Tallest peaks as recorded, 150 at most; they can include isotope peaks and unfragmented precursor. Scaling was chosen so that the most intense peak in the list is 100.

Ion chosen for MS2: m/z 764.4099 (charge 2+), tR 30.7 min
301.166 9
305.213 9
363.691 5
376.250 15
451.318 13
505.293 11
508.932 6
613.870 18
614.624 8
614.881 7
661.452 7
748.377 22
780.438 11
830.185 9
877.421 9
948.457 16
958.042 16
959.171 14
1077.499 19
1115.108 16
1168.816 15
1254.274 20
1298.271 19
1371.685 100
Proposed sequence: (tmtpro)-AEQDEAEK(tmtpro)
Reliability: 99%
Theoretical neutral mass: 1526.8073 Da | Matched intensity: 32% | Source protein: Ribosome biogenesis regulatory protein homolog (RRS1, Q15050) | Location: 13-20
Annotation:
* 748.377 = b4
* 1077.499 = b7
* 948.457 = b6
* 376.250 = b1
* 451.318 = y1
* 780.438 = y4
* 505.293 = b2
* 877.421 = b5
* 305.213 = tag ion

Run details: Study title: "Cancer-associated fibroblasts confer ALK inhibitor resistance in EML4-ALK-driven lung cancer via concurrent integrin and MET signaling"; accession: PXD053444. Derived from Homo sapiens. Sample details: run type: fraction series; extract: whole proteome (no phospho-enrichment); tmt channels: vehicle (DMSO) or ALK inhibitor (AL1), monoculture or coculture with fibroblasts, 4 replicates each; fraction: 19. The protein sample was treated with trypsin for digestion. Which instrument? Q Exactive.